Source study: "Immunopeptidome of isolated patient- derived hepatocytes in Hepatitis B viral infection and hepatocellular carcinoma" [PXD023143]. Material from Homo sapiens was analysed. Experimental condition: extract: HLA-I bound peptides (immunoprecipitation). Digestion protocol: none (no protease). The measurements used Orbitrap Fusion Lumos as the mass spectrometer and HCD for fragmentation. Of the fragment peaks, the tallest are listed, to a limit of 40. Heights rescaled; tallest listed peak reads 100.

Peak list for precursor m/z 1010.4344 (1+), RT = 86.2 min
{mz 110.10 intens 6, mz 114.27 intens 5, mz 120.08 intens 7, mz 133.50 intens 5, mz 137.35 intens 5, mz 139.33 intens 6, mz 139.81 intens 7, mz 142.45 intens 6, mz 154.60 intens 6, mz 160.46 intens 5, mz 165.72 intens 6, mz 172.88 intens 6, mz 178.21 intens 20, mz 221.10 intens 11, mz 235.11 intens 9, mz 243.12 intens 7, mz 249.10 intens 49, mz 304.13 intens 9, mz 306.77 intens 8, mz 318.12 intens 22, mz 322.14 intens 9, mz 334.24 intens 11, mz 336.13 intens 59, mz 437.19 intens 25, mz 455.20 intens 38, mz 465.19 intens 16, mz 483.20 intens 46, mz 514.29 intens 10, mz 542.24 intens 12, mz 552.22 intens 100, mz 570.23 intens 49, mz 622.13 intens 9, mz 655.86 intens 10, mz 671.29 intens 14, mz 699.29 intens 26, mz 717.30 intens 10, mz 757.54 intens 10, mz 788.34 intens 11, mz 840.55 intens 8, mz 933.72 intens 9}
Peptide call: (pyro)-QHSFSFAGF
Chance of being right: 0.99
Modifications: cyclisation to pyroglutamate on the N-terminus | Molecular formula: C49H59N11O13 | Calculated mass: 1009.4294 Da | Explained intensity: 67% | Backbone bonds with an ion: 6 of 8 | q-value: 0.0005 | Protein: mRNA decay activator protein ZFP36L1 (ZFP36L1, Q07352) | Residues: 199-207 | Taxon: Homo sapiens | Neutral mass: 1009.427 Da
Peak annotations:
| m/z | ion |
|---|---|
| 249.10 | b2 |
| 336.13 | b3 |
| 483.20 | b4 |
| 570.23 | b5 |
| 717.30 | b6 |
| 788.34 | b7 |
| 465.19 | b4-H2O |
| 552.22 | b5-H2O |
| 699.29 | b6-H2O |
| 221.10 | a2 |
| 455.20 | a4 |
| 542.24 | a5 |
| 235.11 | internal SF |
| 304.13 | internal SFS-H2O |
| 322.14 | internal SFS |
| 120.08 | imm. F |